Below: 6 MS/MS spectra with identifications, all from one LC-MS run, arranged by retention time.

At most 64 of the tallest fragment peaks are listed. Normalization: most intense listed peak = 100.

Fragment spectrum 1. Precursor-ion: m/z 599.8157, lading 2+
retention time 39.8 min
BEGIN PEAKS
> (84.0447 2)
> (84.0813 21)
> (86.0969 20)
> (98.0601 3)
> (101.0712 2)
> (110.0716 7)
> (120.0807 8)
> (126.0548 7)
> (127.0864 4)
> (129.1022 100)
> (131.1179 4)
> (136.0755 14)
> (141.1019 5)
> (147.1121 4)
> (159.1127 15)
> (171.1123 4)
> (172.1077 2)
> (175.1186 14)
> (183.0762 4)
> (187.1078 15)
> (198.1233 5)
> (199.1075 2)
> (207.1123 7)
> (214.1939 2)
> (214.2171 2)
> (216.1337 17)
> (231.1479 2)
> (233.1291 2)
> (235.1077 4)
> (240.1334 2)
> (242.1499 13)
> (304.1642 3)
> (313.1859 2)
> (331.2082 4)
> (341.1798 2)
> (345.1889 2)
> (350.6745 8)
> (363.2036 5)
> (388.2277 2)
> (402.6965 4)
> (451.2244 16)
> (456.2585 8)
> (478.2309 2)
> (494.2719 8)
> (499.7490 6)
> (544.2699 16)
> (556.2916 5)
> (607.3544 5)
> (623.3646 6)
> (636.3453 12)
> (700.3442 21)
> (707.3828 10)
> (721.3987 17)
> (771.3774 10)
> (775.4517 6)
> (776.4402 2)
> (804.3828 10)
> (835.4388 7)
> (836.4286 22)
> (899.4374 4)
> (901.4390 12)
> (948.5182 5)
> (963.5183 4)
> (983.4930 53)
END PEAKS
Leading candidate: SKFDNLYGVR
ID confidence: 99%
Fragment annotation:
84.0813	imm. K-NH3
86.0969	imm. L/I
120.0807	imm. F
136.0755	imm. Y
175.1186	y1
198.1233	b2-H2O
199.1075	b2-NH3
216.1337	b2
331.2082	y3
345.1889	b3-H2O
363.2036	b3
478.2309	b4
494.2719	y4
607.3544	y5
721.3987	y6
836.4286	y7
983.4930	y8

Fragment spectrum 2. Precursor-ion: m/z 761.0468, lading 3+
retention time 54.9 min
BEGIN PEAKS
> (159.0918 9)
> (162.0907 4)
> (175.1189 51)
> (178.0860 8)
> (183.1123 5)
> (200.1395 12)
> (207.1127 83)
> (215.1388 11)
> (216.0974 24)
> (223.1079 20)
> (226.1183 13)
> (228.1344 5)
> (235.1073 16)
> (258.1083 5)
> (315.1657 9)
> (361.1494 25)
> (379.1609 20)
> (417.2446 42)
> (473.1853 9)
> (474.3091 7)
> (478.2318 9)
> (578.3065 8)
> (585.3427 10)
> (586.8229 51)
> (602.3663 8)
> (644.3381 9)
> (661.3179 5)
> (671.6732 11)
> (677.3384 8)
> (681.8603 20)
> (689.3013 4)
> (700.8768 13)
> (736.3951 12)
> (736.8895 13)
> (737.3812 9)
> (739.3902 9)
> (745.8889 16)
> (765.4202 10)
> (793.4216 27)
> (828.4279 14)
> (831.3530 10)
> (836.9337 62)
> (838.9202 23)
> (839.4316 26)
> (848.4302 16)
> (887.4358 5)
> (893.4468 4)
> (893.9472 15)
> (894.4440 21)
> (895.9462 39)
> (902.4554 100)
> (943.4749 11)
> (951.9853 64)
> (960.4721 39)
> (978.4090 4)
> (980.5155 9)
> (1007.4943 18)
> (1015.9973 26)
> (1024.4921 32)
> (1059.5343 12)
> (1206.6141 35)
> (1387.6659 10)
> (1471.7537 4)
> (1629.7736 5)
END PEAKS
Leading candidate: YSQVMSNALDNKLREDLER
ID confidence: 99%
Fragment annotation:
175.1189	y1
200.1395	int. QV-CO
216.0974	int. SQ
223.1079	a2
228.1344	int. QV
315.1657	int. SQV
361.1494	b3-H2O
379.1609	b3
417.2446	y3
478.2318	b4
578.3065	y9-NH3(2+)
586.8229	y9(2+)
644.3381	y10(2+)
661.3179	y5
700.8768	y11(2+)
736.3951	y12(2+)
793.4216	y13(2+)
828.4279	y14-NH3(2+)
836.9337	y14(2+)
893.4468	y15-H2O(2+)
893.9472	y15-NH3(2+)
894.4440	y15-NH3(2+) M+1
902.4554	y15(2+)
943.4749	y16-NH3(2+)
951.9853	y16(2+)
1007.4943	y17-NH3(2+)
1059.5343	y18(2+)
Probably mixed in: SFQENWQRPENTYQSVIR/3 at m/z 761.37, with b2 235.1073, y5 602.3663, y6 765.4202, y8 980.5155, y10 1206.6141

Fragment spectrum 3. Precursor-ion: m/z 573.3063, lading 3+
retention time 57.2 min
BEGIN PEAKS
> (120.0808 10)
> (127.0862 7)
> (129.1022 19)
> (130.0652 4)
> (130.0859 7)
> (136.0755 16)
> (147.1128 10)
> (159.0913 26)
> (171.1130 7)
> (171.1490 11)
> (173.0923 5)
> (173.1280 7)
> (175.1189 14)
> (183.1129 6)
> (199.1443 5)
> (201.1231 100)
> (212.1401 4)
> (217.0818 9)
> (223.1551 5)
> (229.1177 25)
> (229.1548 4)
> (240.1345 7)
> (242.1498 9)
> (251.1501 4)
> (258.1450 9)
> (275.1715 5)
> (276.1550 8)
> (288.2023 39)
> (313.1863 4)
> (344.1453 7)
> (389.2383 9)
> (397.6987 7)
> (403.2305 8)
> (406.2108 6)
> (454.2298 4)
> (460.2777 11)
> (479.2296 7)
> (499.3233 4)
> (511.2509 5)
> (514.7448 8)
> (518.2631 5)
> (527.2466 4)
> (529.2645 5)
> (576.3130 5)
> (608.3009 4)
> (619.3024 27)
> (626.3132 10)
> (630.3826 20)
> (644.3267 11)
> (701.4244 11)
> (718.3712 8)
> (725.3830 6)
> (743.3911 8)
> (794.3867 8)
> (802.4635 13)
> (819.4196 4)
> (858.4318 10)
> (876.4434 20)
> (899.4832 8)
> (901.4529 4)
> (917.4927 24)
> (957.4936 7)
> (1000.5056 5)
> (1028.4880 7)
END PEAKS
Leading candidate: EDKTAVVVGTVTDDLR
ID confidence: 98%
Fragment annotation:
175.1189	y1
217.0818	a2
240.1345	int. VGT-H2O
258.1450	int. VGT
288.2023	y2
344.1453	int. DDL
403.2305	y3
518.2631	y4
527.2466	b5-H2O
619.3024	y5
626.3132	b6-H2O
644.3267	b6
718.3712	y6
725.3830	b7-H2O
743.3911	b7
819.4196	y7
858.4318	y8-H2O
876.4434	y8
899.4832	b9
957.4936	y9-H2O

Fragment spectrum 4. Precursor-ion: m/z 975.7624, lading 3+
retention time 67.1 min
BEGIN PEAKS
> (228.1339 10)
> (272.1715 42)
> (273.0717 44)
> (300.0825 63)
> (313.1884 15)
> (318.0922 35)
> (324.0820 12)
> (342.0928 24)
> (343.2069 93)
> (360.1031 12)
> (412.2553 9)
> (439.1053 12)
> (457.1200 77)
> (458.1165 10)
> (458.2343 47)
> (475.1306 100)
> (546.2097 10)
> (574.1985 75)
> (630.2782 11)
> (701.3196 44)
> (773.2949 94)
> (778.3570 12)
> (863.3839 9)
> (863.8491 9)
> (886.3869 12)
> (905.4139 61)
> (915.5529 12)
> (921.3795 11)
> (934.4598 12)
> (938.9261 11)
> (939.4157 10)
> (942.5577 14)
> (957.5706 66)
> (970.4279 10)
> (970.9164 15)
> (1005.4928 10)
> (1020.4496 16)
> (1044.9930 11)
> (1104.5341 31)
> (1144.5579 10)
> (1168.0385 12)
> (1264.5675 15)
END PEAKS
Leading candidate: (+42.01)-DDSDVQALVVDNGSGM(+15.99)C(+57.02)KAGFAGDDAPR
ID confidence: 99%
Fragment annotation:
228.1339	int. VQ
272.1715	y2
273.0717	b2
300.0825	int. DSD-H2O
313.1884	int. QAL
318.0922	int. DSD
342.0928	b3-H2O
343.2069	y3
360.1031	b3
412.2553	int. VQAL
457.1200	b4-H2O
458.2343	y4
475.1306	b4
574.1985	b5
630.2782	y6
701.3196	y7
773.2949	b7
886.3869	b8
905.4139	y9
921.3795	y18(2+)
970.9164	y19(2+)
1020.4496	y20(2+)
1104.5341	y11
1264.5675	y12

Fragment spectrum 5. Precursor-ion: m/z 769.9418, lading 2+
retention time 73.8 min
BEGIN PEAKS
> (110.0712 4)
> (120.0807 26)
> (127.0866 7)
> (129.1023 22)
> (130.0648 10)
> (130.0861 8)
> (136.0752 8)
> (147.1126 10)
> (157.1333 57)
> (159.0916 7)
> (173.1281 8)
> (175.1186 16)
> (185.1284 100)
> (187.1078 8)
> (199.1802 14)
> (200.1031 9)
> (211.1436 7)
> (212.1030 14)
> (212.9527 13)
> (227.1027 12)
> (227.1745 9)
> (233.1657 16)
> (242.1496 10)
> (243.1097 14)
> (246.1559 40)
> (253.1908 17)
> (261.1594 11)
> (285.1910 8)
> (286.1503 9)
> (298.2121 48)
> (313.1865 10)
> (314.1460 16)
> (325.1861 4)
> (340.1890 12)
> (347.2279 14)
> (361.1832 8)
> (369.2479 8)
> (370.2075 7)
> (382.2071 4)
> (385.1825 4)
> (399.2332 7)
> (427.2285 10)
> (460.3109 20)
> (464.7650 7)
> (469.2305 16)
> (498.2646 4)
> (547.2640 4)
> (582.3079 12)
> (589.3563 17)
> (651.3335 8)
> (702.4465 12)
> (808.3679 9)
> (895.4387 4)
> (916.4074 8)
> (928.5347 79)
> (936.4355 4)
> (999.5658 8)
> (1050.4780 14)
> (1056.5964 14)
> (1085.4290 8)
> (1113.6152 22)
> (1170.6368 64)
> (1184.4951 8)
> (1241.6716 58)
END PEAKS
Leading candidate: ALIAGGGAPEIELSLK
ID confidence: 99%
Fragment annotation:
129.1023	y1-H2O
130.0861	y1-NH3
147.1126	y1
157.1333	a2
185.1284	b2
199.1802	int. LI-CO
227.1027	int. PE
227.1745	int. LI
242.1496	int. IAG
243.1097	int. AGGG
298.2121	b3
340.1890	int. PEI
347.2279	y3
369.2479	b4
460.3109	y4
464.7650	y8(2+)
469.2305	int. PEIE
589.3563	y5
702.4465	y6
928.5347	y8
999.5658	y9
1056.5964	y10
1113.6152	y11
1170.6368	y12
1241.6716	y13

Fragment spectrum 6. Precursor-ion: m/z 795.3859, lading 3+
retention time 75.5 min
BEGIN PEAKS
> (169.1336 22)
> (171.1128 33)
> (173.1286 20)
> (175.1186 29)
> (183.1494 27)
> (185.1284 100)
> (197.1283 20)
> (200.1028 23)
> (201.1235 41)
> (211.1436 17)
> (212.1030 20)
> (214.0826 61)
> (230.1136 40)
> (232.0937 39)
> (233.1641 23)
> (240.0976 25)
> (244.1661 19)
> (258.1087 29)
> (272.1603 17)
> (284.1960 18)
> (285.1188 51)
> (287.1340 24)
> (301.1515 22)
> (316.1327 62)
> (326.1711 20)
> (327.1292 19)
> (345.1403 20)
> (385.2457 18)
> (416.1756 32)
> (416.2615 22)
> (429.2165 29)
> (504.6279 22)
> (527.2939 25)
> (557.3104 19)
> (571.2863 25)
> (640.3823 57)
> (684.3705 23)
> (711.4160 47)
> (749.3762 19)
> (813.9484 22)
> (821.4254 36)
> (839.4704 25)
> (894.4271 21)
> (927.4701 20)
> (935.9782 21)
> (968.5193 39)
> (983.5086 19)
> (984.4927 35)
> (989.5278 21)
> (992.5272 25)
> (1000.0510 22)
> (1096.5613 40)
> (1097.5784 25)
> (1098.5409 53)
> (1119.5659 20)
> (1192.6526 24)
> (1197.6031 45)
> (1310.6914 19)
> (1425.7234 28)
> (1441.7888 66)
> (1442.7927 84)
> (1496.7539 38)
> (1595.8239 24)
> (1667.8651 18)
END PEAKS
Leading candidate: SGSAADTQAVADIVNYHLNFYK
ID confidence: 99%
Fragment annotation:
212.1030	int. SAA-H2O
214.0826	b3-H2O
230.1136	int. SAA
232.0937	b3
258.1087	int. AAD
285.1188	b4-H2O
287.1340	int. GSAA
301.1515	int. TQA
327.1292	int. DTQ-H2O
345.1403	int. DTQ
416.1756	int. ADTQ
571.2863	y4
684.3705	y5
821.4254	y6
984.4927	y7
1098.5409	y8
1197.6031	y9
1310.6914	y10
1425.7234	y11
1496.7539	y12
1595.8239	y13

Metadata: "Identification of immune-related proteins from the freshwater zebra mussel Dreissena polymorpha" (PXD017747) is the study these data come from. The sample was prepared from Dreissena polymorpha. Protein cleavage by trypsin. Tandem mass spectra were obtained on Q Exactive HF.